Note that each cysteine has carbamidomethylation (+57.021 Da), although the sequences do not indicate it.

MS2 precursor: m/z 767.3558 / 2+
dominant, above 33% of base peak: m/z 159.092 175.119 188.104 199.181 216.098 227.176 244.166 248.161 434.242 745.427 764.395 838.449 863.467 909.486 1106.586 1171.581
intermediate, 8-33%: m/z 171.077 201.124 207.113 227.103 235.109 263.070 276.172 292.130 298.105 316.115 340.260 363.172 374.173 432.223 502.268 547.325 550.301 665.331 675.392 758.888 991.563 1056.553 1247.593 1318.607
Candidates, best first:
1) NTM(ox)DFAYQLWTK - 0.99
Mods: oxidation on M3; Molecular formula: C70H100N16O21S; Calculated monoisotopic mass: 1532.6970 Da; Mass error: +0.1 ppm; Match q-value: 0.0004; Measured neutral mass: 1532.697 Da; Order not fixed by the main ion series: N1-T2, Y7-Q8, T11-K12
Fragment matches:
248.161 y2
434.242 y3
547.325 y4
838.449 y6
909.486 y7
1056.553 y8
1171.581 y9
1318.607 y10
216.098 b2
188.104 a2
159.092 imm. W

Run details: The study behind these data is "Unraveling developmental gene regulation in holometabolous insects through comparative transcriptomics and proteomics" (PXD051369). The specimen is from Bombyx mori. Sample conditions: material: whole animal; time: pupa, day 3 post-pupation; stage: pupa. Digestion enzyme: trypsin. Tandem mass spectra were obtained on Orbitrap Exploris 480 by means of HCD fragmentation.